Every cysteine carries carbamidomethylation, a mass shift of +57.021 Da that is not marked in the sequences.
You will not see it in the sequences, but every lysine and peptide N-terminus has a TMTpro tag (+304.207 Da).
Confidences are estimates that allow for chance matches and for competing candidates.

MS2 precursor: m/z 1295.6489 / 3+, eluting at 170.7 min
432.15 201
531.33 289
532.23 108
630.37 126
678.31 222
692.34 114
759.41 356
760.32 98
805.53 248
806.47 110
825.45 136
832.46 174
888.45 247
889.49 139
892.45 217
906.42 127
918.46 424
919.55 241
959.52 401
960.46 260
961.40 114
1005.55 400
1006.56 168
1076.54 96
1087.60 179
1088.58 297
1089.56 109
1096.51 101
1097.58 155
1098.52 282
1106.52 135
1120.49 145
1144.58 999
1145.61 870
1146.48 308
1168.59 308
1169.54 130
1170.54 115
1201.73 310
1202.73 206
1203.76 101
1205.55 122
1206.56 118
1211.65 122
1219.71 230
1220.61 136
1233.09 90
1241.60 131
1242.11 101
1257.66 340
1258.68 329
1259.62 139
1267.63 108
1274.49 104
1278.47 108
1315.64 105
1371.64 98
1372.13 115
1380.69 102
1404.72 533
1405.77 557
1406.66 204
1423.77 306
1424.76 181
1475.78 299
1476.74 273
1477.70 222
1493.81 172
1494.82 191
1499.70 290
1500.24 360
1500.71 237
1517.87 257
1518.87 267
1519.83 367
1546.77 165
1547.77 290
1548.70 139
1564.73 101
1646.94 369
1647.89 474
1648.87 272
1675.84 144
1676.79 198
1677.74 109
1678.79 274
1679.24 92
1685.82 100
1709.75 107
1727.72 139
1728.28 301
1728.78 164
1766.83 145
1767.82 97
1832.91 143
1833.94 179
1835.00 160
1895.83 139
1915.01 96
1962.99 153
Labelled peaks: 432.15 is y3 +QER, 531.33 is y4 +V, 630.37 is y5 +V, 759.41 is y6 +E, 888.45 is y7 +E, 959.52 is y8 +A, 1087.60 is y9 +Q, 1144.58 is y10 +G, 1257.66 is y11 +L, 1404.72 is y12 +M(ox), 1475.78 is y13 +A, 1546.77 is y14 +A, 1675.84 is y15 +E, 1120.49 is y20^2+, 1647.89 is y30^2+, 692.34 is b5, 805.53 is b6 +I, 918.46 is b7 +L, 1005.55 is b8 +S, 1219.71 is b10 +TL, 1517.87 is b13 +ANL, 1646.94 is b14 +E, 1832.91 is b16 +GE, 1205.55 is b21^2+, 1727.72 is b31^2+, 1201.73 is b10-18, 532.23 is y4 isotope, 760.32 is y6 isotope, 806.47 is b6 isotope, 889.49 is y7 isotope, 919.55 is b7 isotope, 960.46 is y8 isotope, 1006.56 is b8 isotope, 1145.61 is y10 isotope, 1202.73 is b10-18 isotope, 1220.61 is b10 isotope, 1258.68 is y11 isotope, 1405.77 is y12 isotope, 1476.74 is y13 isotope, 1518.87 is b13 isotope, 1833.94 is b16 isotope
Top candidate: ASGATILSTLANLEGEETFEAAM(ox)LGQAEEVVQER (high, 99%)
PTMs: oxidation on M23
Molecular formula: C159[13C]7H271N41[15N]2O61S
From protein: T-complex protein 1 subunit alpha (TCP1, P17987)
Species: Homo sapiens
Precursor neutral mass: 3883.925 Da

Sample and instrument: Sample organism: Homo sapiens. Recorded for this sample: strain: Ramos; material: cells; extract: streptavidin enrichment of probe-labelled proteins (protein-directed ABPP); method: TMT multiplex, MS3, Orbitrap; multiplexed conditions: DMSO or competitors FWG-1A, FWG-1B, FWG-2A, FWG-2B (50 µM, 3 h) followed by alkyne probes FWG-3A, FWG-3B, FWG-4A, FWG-4B (10 µM, 1 h); fraction: 06. Protease used: trypsin. Ion dissociation was performed by CID. The fragment scans are low resolution (about ±0.5 m/z).